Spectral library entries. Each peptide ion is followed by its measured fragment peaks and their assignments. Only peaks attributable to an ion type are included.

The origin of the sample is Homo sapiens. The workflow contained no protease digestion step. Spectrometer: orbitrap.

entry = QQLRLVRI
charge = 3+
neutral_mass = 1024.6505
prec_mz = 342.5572
ProductMz|Relative intensity|annotation
132.102|25|y1
239.115|57|b2-H2O
240.099|123|b2-NH3
254.654|25|b4-H2O++
270.193|25|y2-H2O
271.177|59|y2-NH3
288.204|104|y2
352.198|28|b3-H2O
387.272|319|y3
447.786|24|b7++
500.356|235|y4
509.284|95|b4-NH3
622.369|26|b5-NH3
639.432|188|y5-NH3
656.458|1000|y5
721.439|23|b6-NH3
769.542|352|y6
877.537|192|b7-NH3
880.574|351|y7-NH3
894.565|1000|b7
897.602|128|y7
Confidence: confident, 99%

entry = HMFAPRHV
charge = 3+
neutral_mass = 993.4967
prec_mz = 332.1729
ProductMz|Relative intensity|annotation
120.081|762|imm F
235.108|61|b4-H2O++
237.135|80|y2-H2O
241.112|229|a2
251.121|378|internal MF-CO
254.162|421|internal PR
254.654|111|y4++
255.146|263|y2
269.107|817|b2
279.119|123|internal MF
290.173|72|y5++
325.199|111|internal APR
391.222|63|internal PRH
394.221|72|y3-NH3
398.165|869|b3-H2O
411.248|115|y3
416.176|464|b3
462.259|54|internal APRH
472.268|291|internal FAPR
487.214|269|b4
491.274|123|y4-NH3
508.300|1000|y4
579.338|538|y5
712.373|426|a6
726.407|412|y6
740.368|668|b6
Confidence: confident, 99%